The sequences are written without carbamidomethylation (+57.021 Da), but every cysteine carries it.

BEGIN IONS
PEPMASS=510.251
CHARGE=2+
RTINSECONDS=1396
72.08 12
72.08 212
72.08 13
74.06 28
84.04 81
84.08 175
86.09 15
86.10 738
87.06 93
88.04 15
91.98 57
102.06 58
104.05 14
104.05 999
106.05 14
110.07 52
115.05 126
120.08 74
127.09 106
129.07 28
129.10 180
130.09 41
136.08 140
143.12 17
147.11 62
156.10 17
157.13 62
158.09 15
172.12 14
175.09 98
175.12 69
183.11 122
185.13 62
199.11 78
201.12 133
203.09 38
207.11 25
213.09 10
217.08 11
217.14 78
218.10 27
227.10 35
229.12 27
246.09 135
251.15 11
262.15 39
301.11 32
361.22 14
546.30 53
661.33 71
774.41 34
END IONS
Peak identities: imm(V) = 72.08 | imm(L/I) = 86.10 | a1 = 87.06 | imm(D) = 88.04 | imm(M) = 104.05 | b1 = 115.05 | y1-17 = 158.09 | y1 = 175.12 | internal ID-28 = 201.12 | a2 = 218.10 | internal ID = 229.12 | b2 = 246.09 | y2 = 262.15 | internal DNA = 301.11 | y3 = 361.22 | y5 = 546.30 | y6 = 661.33 | y7 = 774.41
Candidate: [+43.0058]-AMIDNAVSR, 0.75
Neutral mass: 1018.487 Da

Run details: organism=Vibrio anguillarum. Digestion was done with trypsin. Instrument: Q Exactive (fragmentation by HCD).